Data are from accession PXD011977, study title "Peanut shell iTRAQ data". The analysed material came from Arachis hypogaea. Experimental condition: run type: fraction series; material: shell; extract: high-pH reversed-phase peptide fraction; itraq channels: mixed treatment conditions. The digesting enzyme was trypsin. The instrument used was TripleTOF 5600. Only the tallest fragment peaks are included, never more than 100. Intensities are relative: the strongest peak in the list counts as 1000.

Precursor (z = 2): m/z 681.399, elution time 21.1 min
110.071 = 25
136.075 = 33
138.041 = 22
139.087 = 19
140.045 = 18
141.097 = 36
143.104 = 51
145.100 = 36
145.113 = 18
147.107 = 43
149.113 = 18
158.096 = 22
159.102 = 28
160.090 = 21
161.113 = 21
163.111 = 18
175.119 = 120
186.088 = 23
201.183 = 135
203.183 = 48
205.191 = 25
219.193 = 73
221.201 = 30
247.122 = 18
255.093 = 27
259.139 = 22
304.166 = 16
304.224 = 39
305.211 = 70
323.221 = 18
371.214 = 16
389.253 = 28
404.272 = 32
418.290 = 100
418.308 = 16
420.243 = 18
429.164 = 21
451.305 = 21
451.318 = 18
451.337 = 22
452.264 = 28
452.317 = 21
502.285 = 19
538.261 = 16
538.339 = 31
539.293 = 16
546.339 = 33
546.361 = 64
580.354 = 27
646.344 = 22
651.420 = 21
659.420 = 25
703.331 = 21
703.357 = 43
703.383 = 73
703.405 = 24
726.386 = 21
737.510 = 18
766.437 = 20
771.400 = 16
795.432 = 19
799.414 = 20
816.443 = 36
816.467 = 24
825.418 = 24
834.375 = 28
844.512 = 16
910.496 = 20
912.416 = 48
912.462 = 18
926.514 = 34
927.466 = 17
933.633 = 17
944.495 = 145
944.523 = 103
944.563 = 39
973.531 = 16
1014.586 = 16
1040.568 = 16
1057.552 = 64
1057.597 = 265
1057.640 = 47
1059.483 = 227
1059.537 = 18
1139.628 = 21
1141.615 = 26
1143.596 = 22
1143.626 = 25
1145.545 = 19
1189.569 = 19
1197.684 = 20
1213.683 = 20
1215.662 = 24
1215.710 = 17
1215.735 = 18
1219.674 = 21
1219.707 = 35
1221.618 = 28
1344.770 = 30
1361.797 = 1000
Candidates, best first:
* [+304.2054]-LQIGQELTR: 0.90
Molecular formula: C52[13C]7H104N17[15N]O18
Matched intensity: 14%
Bonds covered: 7 of 8
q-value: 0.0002
Neutral mass: 1360.783 Da
Marked peaks: y1 (175.119); y8 (944.523); b1 (418.290); y6 (703.383); b2 (546.361); y8-H2O (926.514); y3 (389.253); y7 (816.467); y1-NH3 (158.096); y2-NH3 (259.139); y5 (646.344); b5 (844.512)